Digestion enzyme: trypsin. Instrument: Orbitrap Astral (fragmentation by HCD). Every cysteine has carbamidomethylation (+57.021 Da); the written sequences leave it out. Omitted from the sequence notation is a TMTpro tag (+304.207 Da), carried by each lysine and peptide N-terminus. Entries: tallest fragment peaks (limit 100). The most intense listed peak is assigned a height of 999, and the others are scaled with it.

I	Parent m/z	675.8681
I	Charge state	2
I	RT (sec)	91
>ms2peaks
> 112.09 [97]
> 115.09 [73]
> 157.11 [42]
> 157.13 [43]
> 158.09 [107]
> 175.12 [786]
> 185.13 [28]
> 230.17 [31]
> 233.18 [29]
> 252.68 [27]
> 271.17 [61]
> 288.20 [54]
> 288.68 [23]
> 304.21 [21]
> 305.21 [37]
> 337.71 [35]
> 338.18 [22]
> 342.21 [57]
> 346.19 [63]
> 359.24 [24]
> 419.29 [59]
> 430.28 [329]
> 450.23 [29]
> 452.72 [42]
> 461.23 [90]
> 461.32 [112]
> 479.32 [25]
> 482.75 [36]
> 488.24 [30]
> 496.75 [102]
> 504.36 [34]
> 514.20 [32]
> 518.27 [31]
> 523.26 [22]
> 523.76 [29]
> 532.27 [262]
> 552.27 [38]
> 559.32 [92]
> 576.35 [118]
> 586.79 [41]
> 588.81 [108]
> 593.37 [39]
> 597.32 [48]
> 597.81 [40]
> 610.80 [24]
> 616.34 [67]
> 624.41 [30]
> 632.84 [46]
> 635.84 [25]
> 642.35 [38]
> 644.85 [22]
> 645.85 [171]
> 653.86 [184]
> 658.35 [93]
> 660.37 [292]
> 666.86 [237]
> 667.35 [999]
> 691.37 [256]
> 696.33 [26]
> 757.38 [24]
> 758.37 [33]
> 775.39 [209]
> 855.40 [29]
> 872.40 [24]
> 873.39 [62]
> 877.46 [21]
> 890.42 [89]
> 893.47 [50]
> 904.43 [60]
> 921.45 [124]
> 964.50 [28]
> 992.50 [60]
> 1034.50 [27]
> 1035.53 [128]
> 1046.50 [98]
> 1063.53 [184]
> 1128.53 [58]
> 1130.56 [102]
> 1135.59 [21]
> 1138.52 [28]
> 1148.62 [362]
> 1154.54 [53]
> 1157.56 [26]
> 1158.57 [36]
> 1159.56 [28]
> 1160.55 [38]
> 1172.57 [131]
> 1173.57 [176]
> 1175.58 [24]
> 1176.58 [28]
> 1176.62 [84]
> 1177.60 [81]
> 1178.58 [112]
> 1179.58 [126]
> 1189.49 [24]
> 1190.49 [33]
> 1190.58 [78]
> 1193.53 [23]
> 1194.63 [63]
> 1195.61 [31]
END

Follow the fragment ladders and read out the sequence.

For precursor m/z 675.8681 and charge 2+: neutral mass 1349.722 Da.

For the y series, read from the C-terminus and start from water plus a proton (19.018):
y1 175.12: +156.10 = R
y2 288.20: +113.08 = L/I
y3 359.24: +71.04 = A
y4 430.28: +71.04 = A
y5 559.32: +129.04 = E
y6 660.37: +101.05 = T
y7 775.39: +115.02 = D
y8 890.42: +115.03 = D
What is left from the last y ion to MH+: 460.31 = R with the terminal +304.21

b ladder (N-terminus first), start = proton (1.007):
b1 461.32: +460.31 = R with the terminal +304.21
b2 576.35: +115.03 = D
b3 691.37: +115.02 = D
b5 921.45: +230.08 = perhaps E + T (order unknown)
b6 992.50: +71.05 = A
b7 1063.53: +71.03 = A
b8 1176.62: +113.09 = L/I
Final b -> MH+ less water: 156.10 = R

RDDTEAAIR matches; calculated mass 1349.722 Da. The steps do not tell L from I, so the letters chosen there are not shown by the ladders.

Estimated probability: 0.99
Assigned peaks: {"112.09": "imm R-NH3", "157.11": "y1-H2O", "157.13": "int(AI-CO)", "158.09": "y1-NH3", "175.12": "y1", "185.13": "int(AI)", "271.17": "y2-NH3", "288.20": "y2", "305.21": "intact tag", "342.21": "y3-NH3", "359.24": "y3", "430.28": "y4", "452.72": "b5-NH3(2+)", "461.23": "b5(2+)", "461.32": "b1", "488.24": "b6-NH3(2+)", "496.75": "b6(2+)", "523.26": "b7-H2O(2+)", "523.76": "b7-NH3(2+)", "532.27": "b7(2+)", "559.32": "y5", "576.35": "b2", "588.81": "b8(2+)", "642.35": "y6-H2O", "660.37": "y6", "666.86": "precursor-H2O(2+)", "667.35": "precursor-NH3(2+)", "691.37": "b3", "757.38": "y7-H2O", "758.37": "y7-NH3", "775.39": "y7", "872.40": "y8-H2O", "873.39": "y8-NH3", "890.42": "y8", "893.47": "a5", "904.43": "b5-NH3", "921.45": "b5", "964.50": "a6", "992.50": "b6", "1035.53": "a7", "1046.50": "b7-NH3", "1063.53": "b7", "1148.62": "a8", "1176.62": "b8"}